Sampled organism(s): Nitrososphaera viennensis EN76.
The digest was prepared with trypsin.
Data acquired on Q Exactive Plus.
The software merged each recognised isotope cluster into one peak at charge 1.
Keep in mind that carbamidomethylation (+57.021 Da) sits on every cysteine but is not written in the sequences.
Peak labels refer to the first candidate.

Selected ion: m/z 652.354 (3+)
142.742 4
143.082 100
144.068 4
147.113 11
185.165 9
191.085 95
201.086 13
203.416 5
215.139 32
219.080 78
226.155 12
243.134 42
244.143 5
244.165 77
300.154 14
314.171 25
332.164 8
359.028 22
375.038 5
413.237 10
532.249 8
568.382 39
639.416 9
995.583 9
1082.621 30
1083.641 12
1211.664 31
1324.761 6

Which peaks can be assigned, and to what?
147.11,y1 +K
244.17,y2 +P
568.38,y5 +PKV
639.42,y6 +A
995.58,y9 +DLQ
1082.62,y10 +S
1211.66,y11 +E
219.08,b2 +SM
332.16,b3 +I
532.25,b5 +EA
226.16,y2-18
191.09,a2
201.09,int EA
215.14,int IE-28
243.13,int IE
300.15,int EAV
314.17,int IEA
413.24,int IEAV

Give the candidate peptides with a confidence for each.
  SMIEAVIESDLQAPKVPK (prob. 99%)